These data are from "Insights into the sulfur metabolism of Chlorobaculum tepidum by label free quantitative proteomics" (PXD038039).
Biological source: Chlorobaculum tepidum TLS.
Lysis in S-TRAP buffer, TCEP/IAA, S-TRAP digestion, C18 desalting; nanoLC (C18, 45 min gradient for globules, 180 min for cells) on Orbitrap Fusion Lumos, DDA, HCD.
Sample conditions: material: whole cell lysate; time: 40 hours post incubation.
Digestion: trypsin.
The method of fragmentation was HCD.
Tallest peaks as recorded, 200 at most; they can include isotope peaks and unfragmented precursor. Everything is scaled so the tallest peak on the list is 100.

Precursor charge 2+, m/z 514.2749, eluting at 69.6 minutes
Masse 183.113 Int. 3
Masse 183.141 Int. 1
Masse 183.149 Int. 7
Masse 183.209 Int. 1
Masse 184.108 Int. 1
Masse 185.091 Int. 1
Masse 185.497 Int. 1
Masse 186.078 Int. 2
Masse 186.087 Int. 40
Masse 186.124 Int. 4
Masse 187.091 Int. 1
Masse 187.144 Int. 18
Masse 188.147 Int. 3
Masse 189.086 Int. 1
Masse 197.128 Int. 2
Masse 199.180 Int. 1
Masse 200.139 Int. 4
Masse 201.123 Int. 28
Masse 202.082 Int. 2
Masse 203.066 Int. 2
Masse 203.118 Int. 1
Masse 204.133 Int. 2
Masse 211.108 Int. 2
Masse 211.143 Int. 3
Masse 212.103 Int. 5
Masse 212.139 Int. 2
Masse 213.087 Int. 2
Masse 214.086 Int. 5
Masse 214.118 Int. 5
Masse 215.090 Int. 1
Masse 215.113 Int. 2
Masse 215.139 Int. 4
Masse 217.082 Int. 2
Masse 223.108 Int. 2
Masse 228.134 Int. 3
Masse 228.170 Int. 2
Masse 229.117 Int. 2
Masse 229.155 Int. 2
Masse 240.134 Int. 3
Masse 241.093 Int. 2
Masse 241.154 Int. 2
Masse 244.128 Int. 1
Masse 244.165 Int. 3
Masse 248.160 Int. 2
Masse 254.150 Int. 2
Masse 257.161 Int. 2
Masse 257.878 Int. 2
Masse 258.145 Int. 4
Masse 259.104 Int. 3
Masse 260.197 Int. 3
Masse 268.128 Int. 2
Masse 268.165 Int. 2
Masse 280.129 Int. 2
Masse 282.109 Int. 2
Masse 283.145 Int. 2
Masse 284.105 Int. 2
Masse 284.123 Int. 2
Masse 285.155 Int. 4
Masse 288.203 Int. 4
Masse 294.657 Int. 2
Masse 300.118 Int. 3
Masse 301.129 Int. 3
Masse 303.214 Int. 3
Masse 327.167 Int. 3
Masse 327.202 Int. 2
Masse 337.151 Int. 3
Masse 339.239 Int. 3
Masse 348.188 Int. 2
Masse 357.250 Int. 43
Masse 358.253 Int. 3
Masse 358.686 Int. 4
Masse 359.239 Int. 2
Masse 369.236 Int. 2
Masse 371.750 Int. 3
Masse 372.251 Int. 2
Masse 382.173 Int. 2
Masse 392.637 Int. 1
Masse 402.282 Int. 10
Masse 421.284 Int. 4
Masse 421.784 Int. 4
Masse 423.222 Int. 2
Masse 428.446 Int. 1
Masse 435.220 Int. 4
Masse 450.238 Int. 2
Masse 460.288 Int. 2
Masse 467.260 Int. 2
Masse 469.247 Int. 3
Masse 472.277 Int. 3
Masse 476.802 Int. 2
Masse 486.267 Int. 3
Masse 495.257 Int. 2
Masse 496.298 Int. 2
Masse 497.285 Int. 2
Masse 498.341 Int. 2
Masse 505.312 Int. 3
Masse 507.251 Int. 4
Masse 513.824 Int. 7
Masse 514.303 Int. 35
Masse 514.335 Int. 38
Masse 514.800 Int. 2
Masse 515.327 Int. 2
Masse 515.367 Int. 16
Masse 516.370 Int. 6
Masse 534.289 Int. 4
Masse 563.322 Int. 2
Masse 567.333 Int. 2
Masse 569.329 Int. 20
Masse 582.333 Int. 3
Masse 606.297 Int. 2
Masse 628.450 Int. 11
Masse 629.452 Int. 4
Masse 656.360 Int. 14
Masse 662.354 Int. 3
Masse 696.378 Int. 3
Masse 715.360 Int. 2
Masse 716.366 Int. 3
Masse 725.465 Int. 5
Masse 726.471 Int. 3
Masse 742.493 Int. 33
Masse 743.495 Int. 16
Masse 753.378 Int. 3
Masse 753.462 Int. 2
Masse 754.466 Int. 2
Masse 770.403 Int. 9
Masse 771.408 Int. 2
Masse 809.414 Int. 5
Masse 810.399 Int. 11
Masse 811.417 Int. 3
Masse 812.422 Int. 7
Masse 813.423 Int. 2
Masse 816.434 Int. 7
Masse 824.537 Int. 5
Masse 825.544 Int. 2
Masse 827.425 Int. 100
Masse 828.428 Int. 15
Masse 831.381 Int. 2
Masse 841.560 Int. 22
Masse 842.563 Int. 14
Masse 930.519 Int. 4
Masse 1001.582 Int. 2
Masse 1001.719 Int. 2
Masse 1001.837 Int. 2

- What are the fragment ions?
  260.197	y2
357.250	y3
472.277	y4
569.329	y5
656.360	y6
770.403	y7
827.425	y8
201.123	b2
258.145	b3
339.239	y3-H2O
753.378	y7-NH3
809.414	y8-H2O
810.399	y8-NH3
183.113	b2-H2O
240.134	b3-H2O
183.149	int PL-CO
185.091	int SP
202.082	int NS
211.143	int PL
213.087	int PD
241.093	int GNS-H2O
259.104	int GNS
282.109	int SPD-H2O
285.155	int LGN
300.118	int SPD
423.222	int PDPL
358.253	y3 iso1
771.408	y7 iso1
828.428	y8 iso1

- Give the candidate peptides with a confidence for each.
  #1 SLGNSPDPLK (99%)

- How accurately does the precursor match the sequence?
  Calculation gives m/z 514.2746, hence an error of +0.7 ppm.